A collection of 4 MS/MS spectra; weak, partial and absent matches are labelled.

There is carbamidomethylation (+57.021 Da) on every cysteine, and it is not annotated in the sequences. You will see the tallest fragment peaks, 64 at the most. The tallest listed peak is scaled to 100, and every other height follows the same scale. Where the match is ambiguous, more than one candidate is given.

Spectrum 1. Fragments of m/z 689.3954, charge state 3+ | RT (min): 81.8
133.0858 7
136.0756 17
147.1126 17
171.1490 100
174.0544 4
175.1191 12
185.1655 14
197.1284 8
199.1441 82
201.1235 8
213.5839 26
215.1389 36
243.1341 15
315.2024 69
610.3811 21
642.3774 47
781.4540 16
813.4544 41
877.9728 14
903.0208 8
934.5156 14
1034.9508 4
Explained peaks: 147.1126 y(1), 315.2024 y(3), 642.3774 y(12)(2+), 813.4544 y(16)(2+), 877.9728 y(17)(2+), 934.5156 y(18)(2+), 199.1441 b(2), 201.1235 y(2)-NH3, 610.3811 y(12)-CH4SO(2+), 781.4540 y(16)-CH4SO(2+), 171.1490 a(2), 215.1389 internal-LE-CO, 243.1341 internal-LE
Sequence: VVLEGGIDPILRGLM[+15.9949]ATPAK
Posterior probability: 30%
Alternatives: VVLEGGIDP[+15.9949]ILRGLMATPAK, 5%

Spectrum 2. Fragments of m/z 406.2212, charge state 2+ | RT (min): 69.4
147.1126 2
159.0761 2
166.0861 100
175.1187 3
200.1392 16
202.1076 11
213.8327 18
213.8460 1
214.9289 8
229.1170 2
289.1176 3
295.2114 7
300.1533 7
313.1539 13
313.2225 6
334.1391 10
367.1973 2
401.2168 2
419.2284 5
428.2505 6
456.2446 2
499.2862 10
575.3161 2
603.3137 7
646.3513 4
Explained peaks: 166.0861 y(1), 313.1539 y(2), 200.1392 b(2), 313.2225 b(3), 428.2505 b(4), 499.2862 b(5), 646.3513 b(6), 295.2114 b(3)-H2O, 229.1170 internal-LD, 300.1533 internal-LDA, 334.1391 internal-DAF
Sequence: AKLDAFF
Posterior probability: 98%
Alternatives: none close
Error: +0.3 ppm | Matched intensity: 73% | Bond coverage: 5 of 6 | Order not fixed by the main ion series: A1-K2

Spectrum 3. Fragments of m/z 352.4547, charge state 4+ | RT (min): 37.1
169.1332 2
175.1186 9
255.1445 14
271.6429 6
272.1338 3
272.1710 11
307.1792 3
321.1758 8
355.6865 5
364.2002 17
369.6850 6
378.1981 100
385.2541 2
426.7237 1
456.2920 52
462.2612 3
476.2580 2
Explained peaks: 175.1186 y(1), 272.1710 y(2), 385.2541 y(3), 456.2920 y(4), 272.1338 b(2), 271.6429 b(4)(2+), 321.1758 b(5)(2+), 378.1981 b(6)(2+), 426.7237 b(7)(2+), 476.2580 b(8)(2+), 255.1445 y(2)-NH3, 369.6850 b(6)-NH3(2+)
Sequence: RN[+0.9840]RNVNPVALPR
Posterior probability: 85%
Alternatives: RNRN[+0.9840]VNPVALPR, 15%
Error: -0.4 ppm | Matched intensity: 88% | Bond coverage: 9 of 11 | Order not fixed by the main ion series: R1-N2, R3-N4

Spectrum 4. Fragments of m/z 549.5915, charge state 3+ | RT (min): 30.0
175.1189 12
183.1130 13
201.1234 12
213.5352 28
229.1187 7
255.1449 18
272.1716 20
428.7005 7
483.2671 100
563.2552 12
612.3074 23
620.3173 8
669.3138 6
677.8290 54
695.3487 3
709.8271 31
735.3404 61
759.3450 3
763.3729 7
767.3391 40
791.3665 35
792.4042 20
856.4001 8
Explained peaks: 175.1189 y(1), 272.1716 y(2), 483.2671 y(4), 612.3074 y(5), 759.3450 y(6), 856.4001 y(7), 428.7005 y(7)(2+), 709.8271 y(11)(2+), 767.3391 y(12)(2+), 229.1187 b(2), 791.3665 b(6), 255.1449 y(2)-NH3, 695.3487 y(6)-CH4SO, 792.4042 y(7)-CH4SO, 677.8290 y(11)-CH4SO(2+), 735.3404 y(12)-CH4SO(2+), 201.1234 a(2), 763.3729 a(6), 563.2552 internal-N[+0.9840]RYQ
Sequence: LDN[+0.9840]RYQPM[+15.9949]EPNPR
Posterior probability: 55%
Alternatives: LDNRYQ[+0.9840]PM[+15.9949]EPNPR, 40%

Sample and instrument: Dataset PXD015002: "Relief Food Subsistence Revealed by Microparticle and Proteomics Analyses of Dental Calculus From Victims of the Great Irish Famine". The biological source of the sample is Homo sapiens. Enzymatic digestion was performed using trypsin. Spectra were acquired on Q Exactive.